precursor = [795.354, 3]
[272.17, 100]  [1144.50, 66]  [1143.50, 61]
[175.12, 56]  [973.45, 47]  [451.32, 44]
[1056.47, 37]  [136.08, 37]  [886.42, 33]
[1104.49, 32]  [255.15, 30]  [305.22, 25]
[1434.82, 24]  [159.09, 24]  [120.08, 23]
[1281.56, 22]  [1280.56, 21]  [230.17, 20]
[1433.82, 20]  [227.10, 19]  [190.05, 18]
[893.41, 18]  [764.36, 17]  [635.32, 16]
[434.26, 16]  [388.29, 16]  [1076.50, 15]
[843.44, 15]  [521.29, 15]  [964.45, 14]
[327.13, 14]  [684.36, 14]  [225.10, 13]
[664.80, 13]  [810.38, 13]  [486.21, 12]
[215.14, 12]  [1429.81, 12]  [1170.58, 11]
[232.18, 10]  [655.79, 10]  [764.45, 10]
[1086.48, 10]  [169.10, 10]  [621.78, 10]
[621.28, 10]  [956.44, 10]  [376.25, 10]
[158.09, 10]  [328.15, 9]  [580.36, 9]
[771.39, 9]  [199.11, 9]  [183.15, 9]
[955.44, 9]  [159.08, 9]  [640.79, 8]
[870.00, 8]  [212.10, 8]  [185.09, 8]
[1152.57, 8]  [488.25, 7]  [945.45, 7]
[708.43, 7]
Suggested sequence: (tmtpro)-ESYSDSMHSYEEFSEPR
Assignment confidence: secure
Could also be: nothing close
Formula: C96[13C]7H147N23[15N]2O38S
Theoretical neutral mass: 2383.0235 Da
Source protein: Protein unc-13 homolog A (Unc13a, Q4KUS2)
Protein positions: 236-252
Protein's organism: Mus musculus
Measured neutral mass: 2383.040 Da
Assigned peaks: {"y1 +R": 175.12, "y2 +P": 272.17, "y4 +SE": 488.25, "y5 +F": 635.32, "y6 +E": 764.36, "y7 +E": 893.41, "y8 +Y": 1056.47, "y9 +S": 1143.50, "y10 +H": 1280.56, "y10^2": 640.79, "b1 +(tmtpro)-E": 434.26, "b2 +S": 521.29, "b3 +Y": 684.36, "b4 +S": 771.39, "b5 +D": 886.42, "b6 +S": 973.45, "b7 +M": 1104.49, "b8^2 +H": 621.28, "b9^2 +S": 664.80, "y1-17": 158.09, "y2-17": 255.15, "b6-18": 955.44, "b7-18": 1086.48, "b9-18^2": 655.79, "a6": 945.45, "a7": 1076.50, "internal EP-28": 199.11, "internal HS": 225.10, "internal EP": 227.10, "imm F": 120.08, "imm Y": 136.08, "whole tag": 305.22, "b8^2+i": 621.78, "b6-18+i": 956.44, "y9+i": 1144.50, "y10+i": 1281.56}

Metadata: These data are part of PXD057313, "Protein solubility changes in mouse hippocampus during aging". Species of origin: Mus musculus. Hippocampal tissue fractions run on short gels, in-gel trypsin digestion, TMT18-plex labelling, pooled, basic pH RP fractionation, nano C18 90 min gradient LC-MS/MS on Orbitrap Exploris 480, data-dependent HCD. Conditions of this sample: run type: fraction series; material: hippocampus; fraction: 14. The digestion used trypsin. Spectra were recorded on Orbitrap Exploris 480 using HCD fragmentation.